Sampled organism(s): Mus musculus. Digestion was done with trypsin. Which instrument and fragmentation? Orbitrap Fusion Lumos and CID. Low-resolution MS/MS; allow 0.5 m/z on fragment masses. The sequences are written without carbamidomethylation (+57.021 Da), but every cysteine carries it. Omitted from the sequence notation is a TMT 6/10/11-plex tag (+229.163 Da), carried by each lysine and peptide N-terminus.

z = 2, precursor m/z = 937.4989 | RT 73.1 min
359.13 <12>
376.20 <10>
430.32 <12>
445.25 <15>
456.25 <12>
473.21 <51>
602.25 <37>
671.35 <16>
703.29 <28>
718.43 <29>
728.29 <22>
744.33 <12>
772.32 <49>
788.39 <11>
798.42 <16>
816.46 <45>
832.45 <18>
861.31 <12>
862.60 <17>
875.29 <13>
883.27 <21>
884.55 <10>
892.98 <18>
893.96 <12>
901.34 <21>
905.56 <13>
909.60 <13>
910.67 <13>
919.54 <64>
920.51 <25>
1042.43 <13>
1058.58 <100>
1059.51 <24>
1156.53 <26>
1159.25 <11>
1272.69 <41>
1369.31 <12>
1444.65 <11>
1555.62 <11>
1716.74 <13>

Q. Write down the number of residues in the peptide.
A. 14 amino acid residues.

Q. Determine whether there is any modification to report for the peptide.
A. No, nothing to report.

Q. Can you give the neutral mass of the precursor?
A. Computed: 1872.983 Da. Method: (m/z − 1.00728) × 2.

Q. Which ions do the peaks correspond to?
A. {"376.20": "y1", "718.43": "y5", "832.45": "y6", "1058.58": "y8", "1272.69": "y10", "1444.65": "y12", "430.32": "b2", "602.25": "b4", "703.29": "b5", "816.46": "b6", "1042.43": "b8", "1156.53": "b9", "798.42": "b6-H2O", "788.39": "a6", "1059.51": "y8 iso1"}

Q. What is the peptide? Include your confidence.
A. AEGDTLPENPSGTK
Conf.: 0.99

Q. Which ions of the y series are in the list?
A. y1, y5, y6, y8, y10 and y12.